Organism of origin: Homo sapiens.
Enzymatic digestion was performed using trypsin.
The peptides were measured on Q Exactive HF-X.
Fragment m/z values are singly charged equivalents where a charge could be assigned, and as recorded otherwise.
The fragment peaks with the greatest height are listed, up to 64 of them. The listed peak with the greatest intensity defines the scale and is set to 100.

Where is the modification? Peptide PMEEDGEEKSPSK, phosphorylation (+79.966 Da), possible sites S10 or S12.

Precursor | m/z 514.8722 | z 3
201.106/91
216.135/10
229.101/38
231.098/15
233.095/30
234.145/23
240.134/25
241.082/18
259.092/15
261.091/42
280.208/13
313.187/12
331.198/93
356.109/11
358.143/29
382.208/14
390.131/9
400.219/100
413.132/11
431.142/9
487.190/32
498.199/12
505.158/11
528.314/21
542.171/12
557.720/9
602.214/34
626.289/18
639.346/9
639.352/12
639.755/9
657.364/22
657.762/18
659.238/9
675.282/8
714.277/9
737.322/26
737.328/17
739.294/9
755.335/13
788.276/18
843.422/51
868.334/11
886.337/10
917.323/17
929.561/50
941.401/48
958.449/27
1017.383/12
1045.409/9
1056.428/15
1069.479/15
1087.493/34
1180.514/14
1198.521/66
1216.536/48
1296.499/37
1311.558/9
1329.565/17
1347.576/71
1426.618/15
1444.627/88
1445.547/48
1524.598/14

The ion evidence from y2 at 234.145 and y3 at 331.198 matches a modified S10 and not a modification on S12. The site turns out to be S10: PMEEDGEEKS[Phospho]PSK.

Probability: 98%
Fragment ions: y4-H3PO4 at 400.219; y3 at 331.198; a2 at 201.106; y12-H3PO4 at 1347.576; y8-H3PO4 at 843.422; y11-H3PO4 at 1216.536; y12 at 1445.547; y8 at 941.401; int(ME) at 261.091; b2 at 229.101; y11-H2O at 1296.499; b5 at 602.214; y10-H3PO4 at 1087.493; b4 at 487.190; int(ME-CO) at 233.095; b3 at 358.143; y9-H3PO4 at 958.449; y6-H2O at 737.322; y2 at 234.145; y6-H3PO4 at 657.364; y5-H3PO4 at 528.314; b7 at 788.276; y5 at 626.289; int(EE-H2O) at 241.082; y11++ at 657.762; b8 at 917.323; y9 at 1056.428; int(EE-CO) at 231.098; int(EE) at 259.092; y6 at 755.335; y4 at 498.199; y3-H2O at 313.187; int(MEED) at 505.158; y2-H2O at 216.135; int(MEE) at 390.131; b9 at 1045.409; b6 at 659.238; int(EEDG) at 431.142; b10-H3PO4++ at 557.720; y12-H2O++ at 714.277